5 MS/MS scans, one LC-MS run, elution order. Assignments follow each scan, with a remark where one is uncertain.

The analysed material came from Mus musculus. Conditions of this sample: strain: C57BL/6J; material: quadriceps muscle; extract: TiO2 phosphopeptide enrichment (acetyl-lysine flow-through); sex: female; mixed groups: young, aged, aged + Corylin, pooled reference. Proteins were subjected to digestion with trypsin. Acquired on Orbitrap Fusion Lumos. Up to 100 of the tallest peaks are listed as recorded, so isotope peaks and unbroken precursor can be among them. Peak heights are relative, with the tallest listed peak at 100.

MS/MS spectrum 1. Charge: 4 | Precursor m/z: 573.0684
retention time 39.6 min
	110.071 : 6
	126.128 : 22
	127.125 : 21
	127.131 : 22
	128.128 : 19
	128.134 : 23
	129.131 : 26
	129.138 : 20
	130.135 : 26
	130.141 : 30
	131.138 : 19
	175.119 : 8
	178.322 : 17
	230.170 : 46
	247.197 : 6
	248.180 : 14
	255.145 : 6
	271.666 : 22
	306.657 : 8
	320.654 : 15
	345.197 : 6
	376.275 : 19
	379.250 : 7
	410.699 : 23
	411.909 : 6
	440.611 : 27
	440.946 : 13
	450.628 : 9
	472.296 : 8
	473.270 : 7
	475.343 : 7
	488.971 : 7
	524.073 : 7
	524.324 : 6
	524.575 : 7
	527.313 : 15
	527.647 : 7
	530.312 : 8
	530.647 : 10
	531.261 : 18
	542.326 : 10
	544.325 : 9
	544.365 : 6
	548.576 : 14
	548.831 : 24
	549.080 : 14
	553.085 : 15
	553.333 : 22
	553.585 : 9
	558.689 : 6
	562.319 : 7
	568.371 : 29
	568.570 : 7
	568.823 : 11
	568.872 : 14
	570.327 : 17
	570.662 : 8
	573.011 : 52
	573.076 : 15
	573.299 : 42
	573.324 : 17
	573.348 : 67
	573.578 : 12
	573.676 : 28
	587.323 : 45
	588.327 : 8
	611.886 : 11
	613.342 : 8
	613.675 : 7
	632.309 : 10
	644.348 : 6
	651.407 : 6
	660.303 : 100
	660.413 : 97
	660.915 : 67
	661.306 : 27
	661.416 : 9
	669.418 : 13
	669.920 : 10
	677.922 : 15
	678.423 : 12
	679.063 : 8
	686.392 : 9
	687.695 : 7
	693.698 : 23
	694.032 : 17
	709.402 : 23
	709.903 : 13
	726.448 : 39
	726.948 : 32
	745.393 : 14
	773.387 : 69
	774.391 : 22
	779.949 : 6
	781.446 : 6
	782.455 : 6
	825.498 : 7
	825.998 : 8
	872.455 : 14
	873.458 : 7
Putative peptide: [TMT6plex]-DGEEIVPSPK[TMT6plex]HS[Phospho]VK[TMT6plex]
Assignment confidence: 99%
Alternatives: none close
Assigned peaks: immonium H (110.071), reporter ion (126.128), reporter ion (127.125), reporter ion (127.131), reporter ion (128.128), reporter ion (128.134), reporter ion (129.131), reporter ion (129.138), reporter ion (130.135), reporter ion (130.141), reporter ion (131.138), tag ion (230.170), b(1) (345.197), y(1) (376.275), y(6)+++ (411.909), y(8)+++ (473.270), y(2) (475.343), b(3) (531.261), y(3)-H3PO4 (544.365), p-H3PO4++++ (548.576), p-H3PO4++++ iso1 (548.831), p-H3PO4++++ iso2 (549.080), y(6)-H3PO4++ (568.371), y(6)-H3PO4++ iso1 (568.872), y(7)-H3PO4++ (611.886), a(4) (632.309), b(4) (660.303), y(8)-H3PO4++ (660.413), y(8)-H3PO4++ iso1 (660.915), b(4) iso1 (661.306), y(8)-H3PO4++ iso2 (661.416), y(8)++ (709.402), y(8)++ iso1 (709.903), a(5) (745.393), b(5) (773.387), b(5) iso1 (774.391), b(6) (872.455), b(6) iso1 (873.458)

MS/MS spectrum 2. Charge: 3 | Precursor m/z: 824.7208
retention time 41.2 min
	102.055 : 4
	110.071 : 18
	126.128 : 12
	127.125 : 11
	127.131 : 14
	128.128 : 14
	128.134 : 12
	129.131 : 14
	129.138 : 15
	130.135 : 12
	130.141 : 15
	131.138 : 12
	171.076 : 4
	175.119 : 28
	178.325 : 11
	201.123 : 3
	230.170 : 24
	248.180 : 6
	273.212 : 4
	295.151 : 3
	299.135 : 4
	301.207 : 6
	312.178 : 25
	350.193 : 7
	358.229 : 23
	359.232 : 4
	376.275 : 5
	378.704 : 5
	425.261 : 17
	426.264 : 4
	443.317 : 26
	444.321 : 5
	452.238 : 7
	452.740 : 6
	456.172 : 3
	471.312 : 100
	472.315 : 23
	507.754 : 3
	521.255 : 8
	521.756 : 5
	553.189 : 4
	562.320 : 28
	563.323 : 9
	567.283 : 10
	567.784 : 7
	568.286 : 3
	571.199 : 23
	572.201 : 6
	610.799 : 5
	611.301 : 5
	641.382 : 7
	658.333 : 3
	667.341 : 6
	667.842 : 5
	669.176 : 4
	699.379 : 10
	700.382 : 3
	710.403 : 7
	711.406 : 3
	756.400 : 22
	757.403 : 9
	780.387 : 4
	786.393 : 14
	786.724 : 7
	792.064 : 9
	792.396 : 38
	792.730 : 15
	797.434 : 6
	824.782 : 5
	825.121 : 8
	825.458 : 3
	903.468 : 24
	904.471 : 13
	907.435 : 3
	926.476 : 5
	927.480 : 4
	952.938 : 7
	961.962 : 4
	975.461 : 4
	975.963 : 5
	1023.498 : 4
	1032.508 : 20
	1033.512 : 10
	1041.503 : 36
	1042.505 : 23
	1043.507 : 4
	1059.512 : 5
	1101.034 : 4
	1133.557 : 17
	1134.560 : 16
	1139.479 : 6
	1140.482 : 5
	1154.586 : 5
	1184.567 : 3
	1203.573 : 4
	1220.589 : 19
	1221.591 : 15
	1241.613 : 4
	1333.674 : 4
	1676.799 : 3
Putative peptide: [TMT6plex]-Y[Phospho]VAIC[Methylthio]HPLLY[Phospho]TIIM[Oxidation]SQR
Assignment confidence: 85%
Alternatives: none close
Assigned peaks: immonium H (110.071), reporter ion (126.128), reporter ion (127.125), reporter ion (127.131), reporter ion (128.128), reporter ion (128.134), reporter ion (129.131), reporter ion (129.138), reporter ion (130.135), reporter ion (130.141), reporter ion (131.138), y(1) (175.119), y(9)++ (610.799), y(9)++ iso1 (611.301), y(10)-H2O++ (658.333), y(10)++ (667.341), y(10)++ iso1 (667.842), b(4) (756.400), b(4) iso1 (757.403), p-H3PO4+++ (792.064), y(8)-CH4SO (1043.507), y(9)-NH3 (1203.573), y(9) (1220.589), y(9) iso1 (1221.591), y(10) (1333.674)

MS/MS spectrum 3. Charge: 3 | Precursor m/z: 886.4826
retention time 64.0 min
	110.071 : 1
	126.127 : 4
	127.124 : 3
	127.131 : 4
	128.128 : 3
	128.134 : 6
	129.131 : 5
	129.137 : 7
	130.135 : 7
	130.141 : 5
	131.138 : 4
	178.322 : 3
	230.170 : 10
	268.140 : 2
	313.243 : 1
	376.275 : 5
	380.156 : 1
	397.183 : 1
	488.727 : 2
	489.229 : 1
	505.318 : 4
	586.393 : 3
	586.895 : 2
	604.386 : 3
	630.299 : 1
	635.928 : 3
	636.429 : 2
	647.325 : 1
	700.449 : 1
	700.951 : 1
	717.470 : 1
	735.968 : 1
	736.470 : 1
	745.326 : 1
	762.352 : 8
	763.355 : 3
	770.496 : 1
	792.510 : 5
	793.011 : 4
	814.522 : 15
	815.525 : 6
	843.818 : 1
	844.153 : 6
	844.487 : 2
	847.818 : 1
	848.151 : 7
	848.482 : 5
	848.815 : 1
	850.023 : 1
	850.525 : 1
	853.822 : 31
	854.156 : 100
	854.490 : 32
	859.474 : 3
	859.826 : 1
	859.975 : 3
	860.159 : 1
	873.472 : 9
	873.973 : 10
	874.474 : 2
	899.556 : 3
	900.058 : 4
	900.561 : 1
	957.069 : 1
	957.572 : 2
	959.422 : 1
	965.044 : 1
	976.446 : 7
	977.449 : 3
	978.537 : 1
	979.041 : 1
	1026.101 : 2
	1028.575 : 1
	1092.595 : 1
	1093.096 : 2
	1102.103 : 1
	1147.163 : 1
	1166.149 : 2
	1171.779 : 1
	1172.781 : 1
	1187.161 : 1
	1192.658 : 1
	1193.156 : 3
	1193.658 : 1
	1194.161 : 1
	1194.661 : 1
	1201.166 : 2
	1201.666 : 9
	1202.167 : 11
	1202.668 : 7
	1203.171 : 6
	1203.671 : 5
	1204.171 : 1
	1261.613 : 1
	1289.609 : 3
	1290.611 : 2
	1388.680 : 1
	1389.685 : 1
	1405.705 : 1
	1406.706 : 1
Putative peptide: [Acetyl]-S[Phospho]RELHDVDLAEVK[TMT6plex]PLVEK[TMT6plex]
Assignment confidence: 99%
Alternatives: none close
Assigned peaks: immonium H (110.071), reporter ion (126.127), reporter ion (127.124), reporter ion (127.131), reporter ion (128.128), reporter ion (128.134), reporter ion (129.131), reporter ion (129.137), reporter ion (130.135), reporter ion (130.141), reporter ion (131.138), tag ion (230.170), b(2)-H3PO4 (268.140), y(1) (376.275), b(3)-H3PO4 (397.183), b(8)-H3PO4++ (488.727), b(8)-H3PO4++ iso1 (489.229), y(2) (505.318), y(6)++ (586.393), y(6)++ iso1 (586.895), y(3) (604.386), y(7)++ (635.928), y(7)++ iso1 (636.429), b(5)-H3PO4 (647.325), y(8)++ (700.449), y(8)++ iso1 (700.951), y(4) (717.470), y(9)++ (735.968), y(9)++ iso1 (736.470), b(6)-H3PO4 (762.352), b(6)-H3PO4 iso1 (763.355), y(10)++ (792.510), y(10)++ iso1 (793.011), y(5) (814.522), y(5) iso1 (815.525), y(11)++ (850.023), y(11)++ iso1 (850.525), p-H3PO4+++ (853.822), b(13)-H3PO4++ (873.472), b(13)-H3PO4++ iso1 (873.973), b(13)-H3PO4++ iso2 (874.474), y(12)++ (899.556), y(12)++ iso1 (900.058), y(12)++ iso2 (900.561), y(13)++ (957.069), y(13)++ iso1 (957.572), b(8)-H3PO4 (976.446), b(8)-H3PO4 iso1 (977.449), b(15)-H3PO4++ (978.537), b(15)-H3PO4++ iso1 (979.041), b(17)-H3PO4++ (1092.595), b(17)-H3PO4++ iso1 (1093.096), y(6) (1171.779), y(6) iso1 (1172.781), b(11)-H3PO4 (1289.609), b(11)-H3PO4 iso1 (1290.611), b(12)-H3PO4 (1388.680), b(12)-H3PO4 iso1 (1389.685)

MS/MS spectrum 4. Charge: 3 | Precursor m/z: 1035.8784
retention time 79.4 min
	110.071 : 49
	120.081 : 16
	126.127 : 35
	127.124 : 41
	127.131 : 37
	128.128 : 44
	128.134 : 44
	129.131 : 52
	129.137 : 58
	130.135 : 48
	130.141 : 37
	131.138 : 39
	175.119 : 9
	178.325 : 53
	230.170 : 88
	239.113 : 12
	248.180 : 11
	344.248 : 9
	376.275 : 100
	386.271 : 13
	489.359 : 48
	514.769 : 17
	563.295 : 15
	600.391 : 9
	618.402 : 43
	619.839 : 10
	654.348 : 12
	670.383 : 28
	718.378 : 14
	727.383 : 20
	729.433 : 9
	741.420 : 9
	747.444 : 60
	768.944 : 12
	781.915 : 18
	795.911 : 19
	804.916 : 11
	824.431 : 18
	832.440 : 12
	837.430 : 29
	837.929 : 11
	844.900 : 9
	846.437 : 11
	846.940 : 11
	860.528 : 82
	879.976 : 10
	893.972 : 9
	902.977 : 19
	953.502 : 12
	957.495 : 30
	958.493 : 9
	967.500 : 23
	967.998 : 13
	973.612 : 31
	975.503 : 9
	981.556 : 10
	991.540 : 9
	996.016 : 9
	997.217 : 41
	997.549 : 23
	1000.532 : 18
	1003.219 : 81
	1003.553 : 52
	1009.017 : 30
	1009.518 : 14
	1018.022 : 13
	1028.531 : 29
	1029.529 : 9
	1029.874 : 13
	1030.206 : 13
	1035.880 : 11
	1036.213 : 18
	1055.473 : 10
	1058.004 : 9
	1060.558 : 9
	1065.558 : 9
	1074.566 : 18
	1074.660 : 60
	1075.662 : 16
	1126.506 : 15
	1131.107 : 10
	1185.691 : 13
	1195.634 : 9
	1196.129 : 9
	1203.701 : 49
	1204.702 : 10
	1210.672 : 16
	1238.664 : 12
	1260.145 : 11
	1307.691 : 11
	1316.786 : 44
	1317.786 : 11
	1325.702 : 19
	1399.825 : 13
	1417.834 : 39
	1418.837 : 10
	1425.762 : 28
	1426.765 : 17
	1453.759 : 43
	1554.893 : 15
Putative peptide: [TMT6plex]-RSQS[Phospho]ASEAPLSQHTLETLLEEIK[TMT6plex]
Assignment confidence: 55%
Alternatives: [TMT6plex]-RSQSAS[Phospho]EAPLSQHTLETLLEEIK[TMT6plex] (confidence 30%); [TMT6plex]-RS[Phospho]QSASEAPLSQHTLETLLEEIK[TMT6plex] (confidence 10%)
Assigned peaks, taking the likeliest candidate: immonium H (110.071), reporter ion (126.127), reporter ion (127.124), reporter ion (127.131), reporter ion (128.128), reporter ion (128.134), reporter ion (129.131), reporter ion (129.137), reporter ion (130.135), reporter ion (130.141), reporter ion (131.138), tag ion (230.170), int(HT) (239.113), y(1) (376.275), b(1) (386.271), y(2) (489.359), b(8)-H3PO4++ (514.769), b(9)-H3PO4++ (563.295), y(3)-H2O (600.391), y(3) (618.402), b(10)-H3PO4++ (619.839), b(4)-H3PO4 (670.383), b(12)-H3PO4++ (727.383), y(4)-H2O (729.433), b(5)-H3PO4 (741.420), y(4) (747.444), y(11)-H2O++ (768.944), b(13)-H3PO4++ (795.911), b(13)++ (844.900), b(14)-H3PO4++ (846.437), b(14)-H3PO4++ iso1 (846.940), y(5) (860.528), b(15)-H3PO4++ (902.977), b(7)-H3PO4 (957.495), b(7)-H3PO4 iso1 (958.493), b(16)-H3PO4++ (967.500), b(16)-H3PO4++ iso1 (967.998), y(6) (973.612), y(15)-H2O++ (981.556), p-H3PO4+++ (1003.219), p-H3PO4+++ iso1 (1003.553), b(17)-H3PO4++ (1018.022), b(8)-H3PO4 (1028.531), b(8)-H3PO4 iso1 (1029.529), p+++ (1035.880), p+++ iso1 (1036.213), b(7) (1055.473), b(17)-H2O++ (1058.004), b(18)-H3PO4++ (1074.566), y(7) (1074.660), y(7) iso1 (1075.662), b(8) (1126.506), b(19)-H3PO4++ (1131.107), y(8)-H2O (1185.691), b(20)-H3PO4++ (1195.634), b(20)-H3PO4++ iso1 (1196.129), y(8) (1203.701), y(8) iso1 (1204.702), b(10)-H3PO4 (1238.664), b(21)-H3PO4++ (1260.145), y(9) (1316.786), y(9) iso1 (1317.786), b(11)-H3PO4 (1325.702), y(10)-H2O (1399.825), y(10) (1417.834), y(10) iso1 (1418.837), b(12)-H3PO4 (1453.759), y(11) (1554.893)

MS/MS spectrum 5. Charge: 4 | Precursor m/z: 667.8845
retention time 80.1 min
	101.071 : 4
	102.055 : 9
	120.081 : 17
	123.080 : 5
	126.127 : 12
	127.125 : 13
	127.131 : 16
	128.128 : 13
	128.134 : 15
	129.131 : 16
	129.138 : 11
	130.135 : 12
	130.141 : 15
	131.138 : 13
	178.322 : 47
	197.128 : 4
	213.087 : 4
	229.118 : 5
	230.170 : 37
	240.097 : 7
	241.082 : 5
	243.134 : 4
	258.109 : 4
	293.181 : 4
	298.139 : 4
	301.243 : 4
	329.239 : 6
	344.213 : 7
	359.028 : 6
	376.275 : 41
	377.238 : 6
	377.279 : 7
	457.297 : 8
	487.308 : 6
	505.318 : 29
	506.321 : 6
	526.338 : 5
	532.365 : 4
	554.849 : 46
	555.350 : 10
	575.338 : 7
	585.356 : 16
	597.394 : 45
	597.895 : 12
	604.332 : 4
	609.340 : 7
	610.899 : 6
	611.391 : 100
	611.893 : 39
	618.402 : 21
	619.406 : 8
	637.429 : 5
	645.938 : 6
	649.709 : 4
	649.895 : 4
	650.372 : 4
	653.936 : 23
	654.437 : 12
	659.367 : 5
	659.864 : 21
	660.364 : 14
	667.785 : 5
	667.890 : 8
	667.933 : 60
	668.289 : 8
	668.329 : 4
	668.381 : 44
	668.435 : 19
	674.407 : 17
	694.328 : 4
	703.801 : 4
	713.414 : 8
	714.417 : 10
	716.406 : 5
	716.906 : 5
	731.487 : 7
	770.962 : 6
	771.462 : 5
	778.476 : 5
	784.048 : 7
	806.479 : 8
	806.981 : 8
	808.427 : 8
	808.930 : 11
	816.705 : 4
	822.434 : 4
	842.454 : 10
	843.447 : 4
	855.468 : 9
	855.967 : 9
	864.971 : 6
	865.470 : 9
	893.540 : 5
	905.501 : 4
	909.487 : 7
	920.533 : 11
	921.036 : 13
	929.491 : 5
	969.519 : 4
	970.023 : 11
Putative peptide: [TMT6plex]-FPTVPTK[TMT6plex]S[Phospho]ELAVEILEK[TMT6plex]
Assignment confidence: 65%
Alternatives: [TMT6plex]-FPTVPT[Phospho]K[TMT6plex]SELAVEILEK[TMT6plex] (confidence 35%)
Assigned peaks, taking the likeliest candidate: immonium E (102.055), immonium F (120.081), reporter ion (126.127), reporter ion (127.125), reporter ion (127.131), reporter ion (128.128), reporter ion (128.134), reporter ion (129.131), reporter ion (129.138), reporter ion (130.135), reporter ion (130.141), reporter ion (131.138), tag ion (230.170), y(1) (376.275), b(1) (377.238), y(1) iso1 (377.279), y(2)-H2O (487.308), y(2) (505.318), y(2) iso1 (506.321), b(3) (575.338), y(3) (618.402), y(3) iso1 (619.406), b(8)-H3PO4++ (649.895), b(4) (674.407), b(9)-H3PO4++ (714.417), y(4) (731.487), b(10)-H3PO4++ (770.962), b(10)-H3PO4++ iso1 (771.462), b(11)-H3PO4++ (806.479), b(11)-H3PO4++ iso1 (806.981), b(11)++ (855.468), b(11)++ iso1 (855.967), b(13)-H3PO4++ (920.533), b(13)-H3PO4++ iso1 (921.036), b(13)++ (969.519)